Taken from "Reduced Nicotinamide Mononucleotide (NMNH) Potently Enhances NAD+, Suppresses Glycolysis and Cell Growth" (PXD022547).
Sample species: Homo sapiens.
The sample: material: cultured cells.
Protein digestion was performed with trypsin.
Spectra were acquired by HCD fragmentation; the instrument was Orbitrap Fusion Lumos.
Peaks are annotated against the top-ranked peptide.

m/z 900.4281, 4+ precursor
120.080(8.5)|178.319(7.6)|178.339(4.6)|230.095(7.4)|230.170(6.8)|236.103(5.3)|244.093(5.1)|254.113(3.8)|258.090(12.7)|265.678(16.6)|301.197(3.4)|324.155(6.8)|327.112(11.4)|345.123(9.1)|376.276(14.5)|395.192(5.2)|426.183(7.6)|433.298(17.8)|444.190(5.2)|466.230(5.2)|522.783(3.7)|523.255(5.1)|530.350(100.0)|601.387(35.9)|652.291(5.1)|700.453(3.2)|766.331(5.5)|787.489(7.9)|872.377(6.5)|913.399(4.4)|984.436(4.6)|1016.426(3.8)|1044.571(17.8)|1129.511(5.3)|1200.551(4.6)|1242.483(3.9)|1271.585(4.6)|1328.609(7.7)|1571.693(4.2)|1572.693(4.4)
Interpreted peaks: 376.28 [y1 +K(tmt)], 433.30 [y2 +G], 530.35 [y3 +P], 265.68 [y3++], 601.39 [y4 +A], 301.20 [y4++], 700.45 [y5 +V], 787.49 [y6 +S], 1044.57 [y8 +PC(cam)], 522.78 [y8++], 244.09 [b2 +QD], 1571.69 [b16], 1242.48 [b12-NH3], 230.10 [PC(cam)-CO internal], 258.09 [PC(cam) internal], 324.16 [PPE internal], 327.11 [PC(cam)S-H2O internal], 345.12 [PC(cam)S internal], 395.19 [PPEA internal], 444.19 [PC(cam)SV internal], 466.23 [PPEAA internal], 523.26 [PPEAAG internal], 120.08 [imm. F], 230.17 [cleaved tag], 1572.69 [b16 13C]
Candidate: QDPGTDRTEDSGLAAGPPEAAGENFAPC(cam)SVAPGK(tmt)
Probability: 90%
Other candidates: nothing close
Calculated mass: 3597.6845 Da
Error: -0.3 ppm
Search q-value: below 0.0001
Protein: FLYWCH family member 2 (FLYWCH2, Q96CP2)
Organism: Homo sapiens